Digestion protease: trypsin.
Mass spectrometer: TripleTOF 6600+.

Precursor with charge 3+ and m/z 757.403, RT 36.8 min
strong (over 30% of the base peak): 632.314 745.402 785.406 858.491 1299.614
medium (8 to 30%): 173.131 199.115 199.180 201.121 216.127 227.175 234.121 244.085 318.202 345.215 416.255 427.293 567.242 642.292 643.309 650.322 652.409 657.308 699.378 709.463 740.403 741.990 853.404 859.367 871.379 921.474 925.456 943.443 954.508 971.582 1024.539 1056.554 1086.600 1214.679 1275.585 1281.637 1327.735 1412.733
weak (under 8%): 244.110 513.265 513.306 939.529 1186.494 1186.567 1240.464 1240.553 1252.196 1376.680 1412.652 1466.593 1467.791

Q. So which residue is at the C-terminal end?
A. Lysine [K].

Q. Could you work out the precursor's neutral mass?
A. 2269.187 Da, calculated as (m/z − 1.00728) × 3.

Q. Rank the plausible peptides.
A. LLSDPMGAGTLQDLILSEAPTK - 0.99

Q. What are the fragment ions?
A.
- y3, 345.215
- y4, 416.255
- y6, 632.314
- y7, 745.402
- y8, 858.491
- y9, 971.582
- y10, 1086.600
- y11, 1214.679
- y12, 1327.735
- y18^2, 921.474
- b2, 227.175
- b10, 943.443
- b11, 1056.554
- b13, 1299.614
- b14, 1412.733
- y14-H2O, 1467.791
- b10-H2O, 925.456
- b13-H2O, 1281.637
- a2, 199.180
- internal-LS, 201.121
- internal-LILS, 427.293

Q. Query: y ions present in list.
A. y3, y4, y6, y7, y8, y9, y10, y11, y12 and y18.

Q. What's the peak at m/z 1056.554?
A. m/z 1056.554 is b11: the first 11 residues (LLSDPMGAGTL), charge 1+.

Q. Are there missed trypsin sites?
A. No missed sites.